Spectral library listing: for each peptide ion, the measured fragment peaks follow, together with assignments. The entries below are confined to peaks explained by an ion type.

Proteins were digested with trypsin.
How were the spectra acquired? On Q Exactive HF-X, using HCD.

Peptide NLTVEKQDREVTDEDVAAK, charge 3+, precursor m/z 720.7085
moz = 129.104 | h = 30 | ion = y1-H2O
moz = 130.089 | h = 11 | ion = y1-NH3
moz = 147.115 | h = 39 | ion = y1
moz = 200.142 | h = 100 | ion = a2
moz = 201.126 | h = 11 | ion = y2-NH3
moz = 218.153 | h = 22 | ion = y2
moz = 228.138 | h = 39 | ion = b2
moz = 289.191 | h = 19 | ion = y3
moz = 301.192 | h = 8 | ion = a3
moz = 311.176 | h = 17 | ion = b3-H2O
moz = 329.187 | h = 14 | ion = b3
moz = 388.261 | h = 24 | ion = y4
moz = 410.245 | h = 11 | ion = b4-H2O
moz = 644.998 | h = 31 | ion = y17+++
moz = 682.694 | h = 14 | ion = y18+++
moz = 714.706 | h = 14 | ion = p-H2O+++
moz = 715.035 | h = 35 | ion = p-NH3+++
moz = 738.363 | h = 8 | ion = y13++
moz = 802.413 | h = 18 | ion = y14++
moz = 866.936 | h = 25 | ion = y15++
moz = 886.928 | h = 23 | ion = b15++
moz = 916.468 | h = 35 | ion = y16++
moz = 966.994 | h = 88 | ion = y17++
Match confidence: 0.99

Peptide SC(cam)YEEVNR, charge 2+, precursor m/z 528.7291
moz = 102.057 | h = 20 | ion = imm. E
moz = 136.078 | h = 38 | ion = imm. Y
moz = 175.122 | h = 57 | ion = y1
moz = 220.078 | h = 20 | ion = a2
moz = 248.074 | h = 48 | ion = b2
moz = 517.278 | h = 31 | ion = y4
moz = 646.325 | h = 55 | ion = y5
moz = 809.391 | h = 100 | ion = y6
Match confidence: 0.90

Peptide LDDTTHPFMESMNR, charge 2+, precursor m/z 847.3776
moz = 110.073 | h = 15 | ion = imm. H
moz = 175.121 | h = 4 | ion = y1
moz = 211.112 | h = 3 | ion = b2-H2O
moz = 239.117 | h = 5 | ion = int(TH)
moz = 344.149 | h = 4 | ion = b3
moz = 445.199 | h = 3 | ion = b4
moz = 506.228 | h = 3 | ion = y8++
moz = 507.240 | h = 9 | ion = y4
moz = 528.236 | h = 5 | ion = b5-H2O
moz = 546.245 | h = 3 | ion = b5
moz = 565.754 | h = 10 | ion = y9-H2O++
moz = 574.760 | h = 14 | ion = y9++
moz = 625.285 | h = 3 | ion = y10++
moz = 636.284 | h = 4 | ion = y5
moz = 655.313 | h = 19 | ion = a6
moz = 665.297 | h = 13 | ion = b6-H2O
moz = 675.812 | h = 7 | ion = y11++
moz = 683.308 | h = 22 | ion = b6
moz = 733.323 | h = 12 | ion = y12++
moz = 767.324 | h = 4 | ion = y6
moz = 790.834 | h = 4 | ion = y13++
moz = 838.372 | h = 7 | ion = p-H2O++
moz = 914.397 | h = 7 | ion = y7
moz = 994.425 | h = 3 | ion = y8-NH3
moz = 1011.451 | h = 100 | ion = y8
moz = 1148.513 | h = 13 | ion = y9
moz = 1249.567 | h = 4 | ion = y10
moz = 1465.648 | h = 5 | ion = y12
Match confidence: 0.99

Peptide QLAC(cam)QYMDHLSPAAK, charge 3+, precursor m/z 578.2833
moz = 129.104 | h = 92 | ion = y1-H2O
moz = 130.088 | h = 33 | ion = y1-NH3
moz = 136.078 | h = 71 | ion = imm. Y
moz = 147.115 | h = 63 | ion = y1
moz = 214.161 | h = 37 | ion = a2
moz = 218.153 | h = 100 | ion = y2
moz = 256.133 | h = 31 | ion = int(SPA)
moz = 386.245 | h = 25 | ion = y4
moz = 473.280 | h = 23 | ion = y5
moz = 566.785 | h = 18 | ion = y10++
moz = 572.281 | h = 37 | ion = p-H2O+++
moz = 622.305 | h = 29 | ion = y11-NH3++
moz = 710.828 | h = 17 | ion = y12++
moz = 746.346 | h = 22 | ion = y13++
Match confidence: 0.99

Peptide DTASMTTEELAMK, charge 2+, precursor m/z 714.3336
moz = 104.055 | h = 16 | ion = imm. M
moz = 129.104 | h = 15 | ion = y1-H2O
moz = 130.088 | h = 10 | ion = y1-NH3
moz = 147.115 | h = 27 | ion = y1
moz = 159.079 | h = 10 | ion = int(AS)
moz = 189.089 | h = 48 | ion = a2
moz = 199.074 | h = 100 | ion = b2-H2O
moz = 217.085 | h = 55 | ion = b2
moz = 270.112 | h = 85 | ion = b3-H2O
moz = 278.157 | h = 21 | ion = y2
moz = 288.122 | h = 24 | ion = b3
moz = 349.195 | h = 31 | ion = y3
moz = 357.145 | h = 46 | ion = b4-H2O
moz = 375.156 | h = 31 | ion = b4
moz = 462.281 | h = 20 | ion = y4
moz = 488.187 | h = 10 | ion = b5-H2O
moz = 561.769 | h = 9 | ion = y10-H2O++
moz = 591.326 | h = 17 | ion = y5
moz = 720.368 | h = 19 | ion = y6
moz = 821.417 | h = 46 | ion = y7
moz = 922.466 | h = 99 | ion = y8
moz = 1053.508 | h = 47 | ion = y9
moz = 1122.536 | h = 9 | ion = y10-H2O
moz = 1140.541 | h = 67 | ion = y10
moz = 1211.580 | h = 28 | ion = y11
Match confidence: 0.99

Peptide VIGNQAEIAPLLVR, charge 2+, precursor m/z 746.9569
moz = 175.121 | h = 57 | ion = y1
moz = 185.167 | h = 88 | ion = a2
moz = 213.163 | h = 46 | ion = b2
moz = 274.191 | h = 24 | ion = y2
moz = 384.231 | h = 18 | ion = b4
moz = 495.264 | h = 17 | ion = b5-NH3
moz = 597.416 | h = 74 | ion = y5
moz = 668.454 | h = 92 | ion = y6
moz = 738.443 | h = 15 | ion = p-NH3++
moz = 781.540 | h = 72 | ion = y7
moz = 807.445 | h = 49 | ion = b8-H2O
moz = 910.584 | h = 95 | ion = y8
moz = 981.622 | h = 100 | ion = y9
moz = 1109.680 | h = 25 | ion = y10
moz = 1280.748 | h = 52 | ion = y12
Match confidence: 0.99